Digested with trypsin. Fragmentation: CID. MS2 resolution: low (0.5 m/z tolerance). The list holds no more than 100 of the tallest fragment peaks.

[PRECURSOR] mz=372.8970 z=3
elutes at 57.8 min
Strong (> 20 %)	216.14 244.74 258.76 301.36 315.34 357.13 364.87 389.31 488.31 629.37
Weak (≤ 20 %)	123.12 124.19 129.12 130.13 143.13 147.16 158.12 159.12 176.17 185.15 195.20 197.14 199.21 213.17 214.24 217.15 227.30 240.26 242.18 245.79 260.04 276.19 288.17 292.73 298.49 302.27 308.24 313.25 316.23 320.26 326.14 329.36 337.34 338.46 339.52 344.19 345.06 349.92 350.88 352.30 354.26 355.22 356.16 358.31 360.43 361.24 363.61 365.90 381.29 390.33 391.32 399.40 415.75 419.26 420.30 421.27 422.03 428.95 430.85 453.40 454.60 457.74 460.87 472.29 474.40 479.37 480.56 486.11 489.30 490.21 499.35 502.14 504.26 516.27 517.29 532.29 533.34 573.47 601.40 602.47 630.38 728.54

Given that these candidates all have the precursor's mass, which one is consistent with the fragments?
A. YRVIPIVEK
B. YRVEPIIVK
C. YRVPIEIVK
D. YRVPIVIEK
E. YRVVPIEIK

Option D. b and y ions matched in the spectrum: 14 for A, 9 for B, 16 for C, 20 for D and 15 for E.

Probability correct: 99%
Identified fragments: 147.16 [y1]; 244.74 [y4(2+)]; 258.76 [b4(2+)]; 276.19 [y2]; 301.36 [y5(2+)]; 315.34 [b5(2+)]; 349.92 [y6(2+)]; 356.16 [b6-H2O(2+) or b6-NH3(2+)]; 364.87 [b6(2+)]; 389.31 [y3]; 390.33 [y3 isotope]; 419.26 [b3]; 420.30 [b3 isotope]; 421.27 [b7(2+)]; 488.31 [y4]; 489.30 [y4 isotope]; 516.27 [b4]; 601.40 [y5]; 602.47 [y5 isotope]; 629.37 [b5]; 630.38 [b5 isotope]; 728.54 [b6]